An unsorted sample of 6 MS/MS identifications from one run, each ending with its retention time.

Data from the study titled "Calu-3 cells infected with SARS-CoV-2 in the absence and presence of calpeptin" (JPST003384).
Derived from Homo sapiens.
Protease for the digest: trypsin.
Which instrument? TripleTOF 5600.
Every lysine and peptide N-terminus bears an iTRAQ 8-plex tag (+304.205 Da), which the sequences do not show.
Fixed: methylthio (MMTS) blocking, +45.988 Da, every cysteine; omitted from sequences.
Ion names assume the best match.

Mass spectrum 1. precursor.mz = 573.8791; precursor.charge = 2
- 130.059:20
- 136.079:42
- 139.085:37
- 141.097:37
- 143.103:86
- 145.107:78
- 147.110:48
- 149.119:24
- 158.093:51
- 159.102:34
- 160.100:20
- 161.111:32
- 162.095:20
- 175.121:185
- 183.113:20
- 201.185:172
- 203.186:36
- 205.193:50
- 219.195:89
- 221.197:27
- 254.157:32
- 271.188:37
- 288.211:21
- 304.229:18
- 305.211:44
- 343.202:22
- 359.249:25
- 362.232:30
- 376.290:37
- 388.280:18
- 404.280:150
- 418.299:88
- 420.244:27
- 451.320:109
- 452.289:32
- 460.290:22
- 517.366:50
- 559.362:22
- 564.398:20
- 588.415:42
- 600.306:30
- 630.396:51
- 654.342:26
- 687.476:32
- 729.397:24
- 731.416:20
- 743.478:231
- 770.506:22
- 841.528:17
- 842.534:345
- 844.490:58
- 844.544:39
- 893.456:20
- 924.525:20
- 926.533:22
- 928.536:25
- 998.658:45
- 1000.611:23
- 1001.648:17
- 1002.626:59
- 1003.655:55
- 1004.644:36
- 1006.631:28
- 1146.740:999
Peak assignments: 175.121 y1 +R, 460.290 y4 +TAI, 559.362 y5 +V, 630.396 y6 +A, 743.478 y7 +L, 404.280 b1 +V, 517.366 b2 +L, 687.476 b4 +AV, 158.093 y1-17, 770.506 b5-18, 841.528 b6-18, 376.290 a1, 343.202 internal AVTA, 305.211 intact tag
Best match: VLAVTAIR
How sure: confident, 98%
Runners-up: none close
Retention time: 46.9 min

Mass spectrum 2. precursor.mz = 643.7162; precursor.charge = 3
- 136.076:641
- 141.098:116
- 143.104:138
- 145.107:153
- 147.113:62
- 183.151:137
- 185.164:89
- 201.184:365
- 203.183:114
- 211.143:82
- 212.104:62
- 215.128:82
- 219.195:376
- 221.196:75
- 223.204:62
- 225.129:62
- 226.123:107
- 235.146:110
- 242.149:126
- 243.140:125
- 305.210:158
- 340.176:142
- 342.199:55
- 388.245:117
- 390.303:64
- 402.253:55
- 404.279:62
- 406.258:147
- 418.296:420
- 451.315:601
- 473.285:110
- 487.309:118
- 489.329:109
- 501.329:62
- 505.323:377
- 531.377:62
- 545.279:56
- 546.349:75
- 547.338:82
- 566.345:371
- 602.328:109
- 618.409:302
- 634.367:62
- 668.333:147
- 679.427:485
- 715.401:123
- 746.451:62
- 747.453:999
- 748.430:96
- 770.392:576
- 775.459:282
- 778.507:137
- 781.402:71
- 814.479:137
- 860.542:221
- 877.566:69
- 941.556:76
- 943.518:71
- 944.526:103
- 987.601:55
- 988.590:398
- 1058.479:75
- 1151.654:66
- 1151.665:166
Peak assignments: 451.315 y1 +K, 566.345 y2 +D, 679.427 y3 +L, 778.507 y4 +V, 941.556 y5 +Y, 406.258 b1 +T, 505.323 b2 +V, 618.409 b3 +L, 747.453 b4 +E, 860.542 b5 +L, 988.590 b6 +Q, 1151.665 b7 +Y, 487.309 b2-18, 242.149 internal LQ, 342.199 internal VLE, 136.076 Y immonium, 305.210 intact tag
Best match: TVLELQYVLDK
How sure: fairly confident, 90%
Runners-up: none close
Retention time: 58.7 min

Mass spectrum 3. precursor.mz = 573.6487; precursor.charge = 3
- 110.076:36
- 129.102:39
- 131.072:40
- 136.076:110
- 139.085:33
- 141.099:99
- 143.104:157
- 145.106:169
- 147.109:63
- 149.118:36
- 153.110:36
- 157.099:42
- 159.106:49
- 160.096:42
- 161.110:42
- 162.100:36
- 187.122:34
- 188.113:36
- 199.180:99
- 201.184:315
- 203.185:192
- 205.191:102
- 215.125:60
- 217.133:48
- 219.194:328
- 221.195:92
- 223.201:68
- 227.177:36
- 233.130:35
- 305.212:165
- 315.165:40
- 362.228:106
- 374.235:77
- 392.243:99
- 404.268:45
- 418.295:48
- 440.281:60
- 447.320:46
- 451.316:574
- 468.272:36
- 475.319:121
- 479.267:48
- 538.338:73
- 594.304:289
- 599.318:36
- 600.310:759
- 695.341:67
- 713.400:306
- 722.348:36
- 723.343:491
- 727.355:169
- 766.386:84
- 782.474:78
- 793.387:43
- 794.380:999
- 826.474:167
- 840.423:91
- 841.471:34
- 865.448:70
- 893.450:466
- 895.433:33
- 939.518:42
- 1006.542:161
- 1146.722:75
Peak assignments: 451.316 y1 +K, 600.310 y2 +C, 713.400 y3 +L, 826.474 y4 +I, 392.243 b1 +S, 594.304 b3 +SD, 723.343 b4 +E, 794.380 b5 +A, 893.450 b6 +V, 1006.542 b7 +I, 766.386 a5, 865.448 a6, 305.212 intact tag
Best match: SSDEAVILCK
How sure: confident, 99%
Runners-up: none close
Retention time: 46.7 min

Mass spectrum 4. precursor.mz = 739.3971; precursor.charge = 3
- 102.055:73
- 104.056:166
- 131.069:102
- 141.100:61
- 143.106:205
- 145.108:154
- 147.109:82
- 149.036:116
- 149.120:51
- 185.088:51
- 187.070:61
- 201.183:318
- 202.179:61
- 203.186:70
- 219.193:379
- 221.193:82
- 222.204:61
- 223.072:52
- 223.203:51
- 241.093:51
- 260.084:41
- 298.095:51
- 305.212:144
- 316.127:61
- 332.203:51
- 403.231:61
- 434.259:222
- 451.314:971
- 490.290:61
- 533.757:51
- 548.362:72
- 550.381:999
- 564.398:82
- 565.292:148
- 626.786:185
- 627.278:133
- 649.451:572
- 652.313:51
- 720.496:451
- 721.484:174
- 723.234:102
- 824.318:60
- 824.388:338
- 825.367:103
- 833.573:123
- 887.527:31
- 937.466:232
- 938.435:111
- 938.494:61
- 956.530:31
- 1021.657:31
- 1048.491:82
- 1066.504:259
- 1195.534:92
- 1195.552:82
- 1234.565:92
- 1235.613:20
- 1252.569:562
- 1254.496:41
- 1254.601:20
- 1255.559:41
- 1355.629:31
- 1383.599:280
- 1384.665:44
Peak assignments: 451.314 y1 +K, 550.381 y2 +V, 649.451 y3 +V, 720.496 y4 +A, 833.573 y5 +L, 1021.657 y7 +GM, 434.259 b1 +E, 565.292 b2 +M, 824.388 b5 +SGD, 937.466 b6 +L, 1066.504 b7 +E, 1195.552 b8 +E, 1252.569 b9 +G, 1383.599 b10 +M, 1048.491 b7-18, 1234.565 b9-18, 187.070 internal EG, 102.055 E immonium, 305.212 intact tag
Best match: EMSGDLEEGMLAVVK
How sure: confident, 99%
Runners-up: none close
Retention time: 56.0 min

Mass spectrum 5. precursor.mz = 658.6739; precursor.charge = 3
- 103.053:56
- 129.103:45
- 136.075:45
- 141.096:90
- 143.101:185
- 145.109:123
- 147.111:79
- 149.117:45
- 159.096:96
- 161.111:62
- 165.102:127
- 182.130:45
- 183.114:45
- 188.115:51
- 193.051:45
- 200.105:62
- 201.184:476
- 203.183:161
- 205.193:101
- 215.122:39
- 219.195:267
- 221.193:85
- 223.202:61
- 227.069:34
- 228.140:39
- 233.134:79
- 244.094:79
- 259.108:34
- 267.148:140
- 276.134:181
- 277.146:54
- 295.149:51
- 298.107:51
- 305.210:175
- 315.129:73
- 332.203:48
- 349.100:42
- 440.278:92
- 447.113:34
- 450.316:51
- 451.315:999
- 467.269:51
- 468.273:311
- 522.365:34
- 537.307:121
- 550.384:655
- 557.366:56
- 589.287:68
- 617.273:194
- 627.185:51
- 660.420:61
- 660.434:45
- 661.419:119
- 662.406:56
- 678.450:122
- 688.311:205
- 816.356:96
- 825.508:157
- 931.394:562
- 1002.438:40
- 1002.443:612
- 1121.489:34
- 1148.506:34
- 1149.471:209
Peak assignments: 451.315 y1 +K, 550.384 y2 +V, 678.450 y3 +Q, 825.508 y4 +F, 468.273 b1 +Y, 617.273 b2 +C, 688.311 b3 +A, 816.356 b4 +Q, 931.394 b5 +D, 1002.438 b6 +A, 660.434 y3-18, 661.419 y3-17, 440.278 a1, 589.287 a2, 244.094 internal QD, 276.134 internal FQ, 315.129 internal AQD, 349.100 internal CAQ, 136.075 Y immonium, 305.210 intact tag
Best match: YCAQDAFFQVK
How sure: confident, 99%
Runners-up: none close
Retention time: 54.0 min

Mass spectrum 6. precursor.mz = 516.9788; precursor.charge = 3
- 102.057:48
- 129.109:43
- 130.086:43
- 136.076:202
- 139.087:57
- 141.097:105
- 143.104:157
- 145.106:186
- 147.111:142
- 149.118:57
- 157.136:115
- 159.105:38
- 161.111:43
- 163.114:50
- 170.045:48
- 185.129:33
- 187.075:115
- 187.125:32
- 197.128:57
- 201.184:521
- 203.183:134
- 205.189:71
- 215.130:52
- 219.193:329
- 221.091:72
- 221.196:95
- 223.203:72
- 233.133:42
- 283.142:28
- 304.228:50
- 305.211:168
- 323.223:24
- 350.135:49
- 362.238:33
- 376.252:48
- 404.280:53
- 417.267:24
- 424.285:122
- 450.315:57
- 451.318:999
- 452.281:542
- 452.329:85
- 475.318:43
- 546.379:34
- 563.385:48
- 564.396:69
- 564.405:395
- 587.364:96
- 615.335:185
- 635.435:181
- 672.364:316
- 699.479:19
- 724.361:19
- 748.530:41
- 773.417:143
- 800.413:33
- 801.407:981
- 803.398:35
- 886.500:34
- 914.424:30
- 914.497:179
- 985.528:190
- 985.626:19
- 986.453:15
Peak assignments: 451.318 y1 +K, 564.405 y2 +L, 635.435 y3 +A, 748.530 y4 +L, 452.281 b1 +F, 615.335 b2 +Y, 672.364 b3 +G, 801.407 b4 +E, 914.497 b5 +L, 985.528 b6 +A, 424.285 a1, 773.417 a4, 886.500 a5, 185.129 internal LA, 221.091 internal YG, 350.135 internal YGE, 136.076 Y immonium, 305.211 intact tag
Best match: FYGELALK
How sure: confident, 99%
Runners-up: none close
Retention time: 50.4 min